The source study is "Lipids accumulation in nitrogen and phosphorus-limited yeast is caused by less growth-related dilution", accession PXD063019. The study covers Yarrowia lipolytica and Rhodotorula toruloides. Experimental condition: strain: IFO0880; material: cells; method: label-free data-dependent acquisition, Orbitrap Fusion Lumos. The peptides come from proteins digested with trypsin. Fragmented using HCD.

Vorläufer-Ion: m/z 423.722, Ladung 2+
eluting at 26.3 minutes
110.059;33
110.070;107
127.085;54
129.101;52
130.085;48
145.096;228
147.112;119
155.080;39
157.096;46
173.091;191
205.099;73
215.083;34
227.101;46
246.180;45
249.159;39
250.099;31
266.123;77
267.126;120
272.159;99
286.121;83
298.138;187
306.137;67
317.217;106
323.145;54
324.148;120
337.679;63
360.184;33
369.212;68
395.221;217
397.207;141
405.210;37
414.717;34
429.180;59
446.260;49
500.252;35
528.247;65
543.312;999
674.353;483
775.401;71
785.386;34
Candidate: ATMPEAVK (almost certain, 99%)
Chemical formula: C36H63N9O12S; Share of listed intensity explained: 70%; From protein: Large ribosomal subunit protein mL45 (FGENESH: predicted gene_3.263, A0A0K3CFH2); Position in protein: 39-46; Taxon: Rhodotorula toruloides; Neutral mass: 845.429 Da; Peptide ends: one end was not made by the enzyme
Peak annotations: 129.101: y1-H2O+, 130.085: y1-NH3+, 145.096: a2+, 147.112: y1+, 155.080: b2-H2O+, 173.091: b2+, 227.101: internal PE, 246.180: y2+, 272.159: y5++, 286.121: b3-H2O+, 298.138: internal PEA, 317.217: y3+, 337.679: y6++, 397.207: internal PEAV, 414.717: precursor-H2O++, 429.180: internal MPEA, 446.260: y4+, 543.312: y5+, 674.353: y6+, 775.401: y7+